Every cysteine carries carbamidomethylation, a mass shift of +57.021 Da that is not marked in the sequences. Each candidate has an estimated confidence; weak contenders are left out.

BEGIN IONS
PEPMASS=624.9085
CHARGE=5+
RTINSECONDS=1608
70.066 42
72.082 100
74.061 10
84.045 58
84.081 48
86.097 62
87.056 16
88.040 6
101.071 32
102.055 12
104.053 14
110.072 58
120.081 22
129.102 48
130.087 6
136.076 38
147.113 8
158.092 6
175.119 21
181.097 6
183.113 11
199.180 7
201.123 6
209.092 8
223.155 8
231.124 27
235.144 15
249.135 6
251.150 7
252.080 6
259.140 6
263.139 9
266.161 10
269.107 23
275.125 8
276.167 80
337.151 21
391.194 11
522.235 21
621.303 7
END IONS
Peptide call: KHHLDGETEEERIRADIVENQVMDTR
Estimated probability: 60%
Neutral mass: 3119.506 Da
Interpreted peaks:
mz,ion
72.082,imm. V
276.167,y2
86.097,imm. L/I
110.072,imm. H
84.045,imm. E-H2O
84.081,imm. K-NH3
101.071,imm. Q
175.119,y1
522.235,y4
87.056,imm. N
104.053,imm. M
102.055,imm. E
391.194,y3
266.161,b2
74.061,imm. T
223.155,internal HL-CO
275.125,internal HH
251.150,internal HL
621.303,y5
259.140,y2-NH3
88.040,imm. D
249.135,b2-NH3
158.092,y1-NH3

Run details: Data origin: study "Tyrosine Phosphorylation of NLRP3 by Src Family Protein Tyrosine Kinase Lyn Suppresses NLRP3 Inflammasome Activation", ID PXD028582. The sample was obtained from Mus musculus. Proteolysis was carried out with trypsin. The instrument in this experiment was Q Exactive HF.